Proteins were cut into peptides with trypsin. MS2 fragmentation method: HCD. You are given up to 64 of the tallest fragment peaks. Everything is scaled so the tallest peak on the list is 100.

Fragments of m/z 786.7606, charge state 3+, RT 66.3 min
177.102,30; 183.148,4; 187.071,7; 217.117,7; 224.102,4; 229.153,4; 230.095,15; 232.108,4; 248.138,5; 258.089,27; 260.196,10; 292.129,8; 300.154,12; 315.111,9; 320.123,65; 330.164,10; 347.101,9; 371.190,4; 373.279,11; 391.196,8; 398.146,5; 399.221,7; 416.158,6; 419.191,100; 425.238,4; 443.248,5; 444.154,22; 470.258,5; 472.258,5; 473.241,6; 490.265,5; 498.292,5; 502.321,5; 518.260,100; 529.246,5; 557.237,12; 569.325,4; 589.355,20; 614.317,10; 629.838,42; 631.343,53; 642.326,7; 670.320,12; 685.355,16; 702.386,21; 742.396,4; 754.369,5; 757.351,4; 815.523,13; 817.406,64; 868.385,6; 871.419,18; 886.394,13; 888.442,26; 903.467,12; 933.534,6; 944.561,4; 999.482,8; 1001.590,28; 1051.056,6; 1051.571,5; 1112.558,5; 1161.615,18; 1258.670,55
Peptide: (+57.02)-FDVVLADALVPC(+57.02)GELLSELLK (prob. 75%) / something unlisted (prob. 25%)
Fragment annotation: 260.20 [y2 +LK], 373.28 [y3 +L], 502.32 [y4 +E], 589.36 [y5 +S], 815.52 [y7 +LL], 944.56 [y8 +E], 1001.59 [y9 +G], 1161.62 [y10 +C(+57.02)], 1258.67 [y11 +P], 629.84 [y11++], 320.12 [b2 +(+57.02)-FD], 419.19 [b3 +V], 518.26 [b4 +V], 631.34 [b5 +L], 702.39 [b6 +A], 817.41 [b7 +D], 888.44 [b8 +A], 177.10 [a1], 292.13 [a2], 391.20 [a3], 490.27 [a4], 187.07 [int AD], 230.10 [int PC(+57.02)-CO], 258.09 [int PC(+57.02)], 300.15 [int LAD], 315.11 [int PC(+57.02)G], 330.16 [int LSE], 347.10 [int C(+57.02)GE], 371.19 [int LADA], 399.22 [int VLAD], 443.25 [int ELLS], 444.15 [int PC(+57.02)GE], 557.24 [int PC(+57.02)GEL], 670.32 [int PC(+57.02)GELL]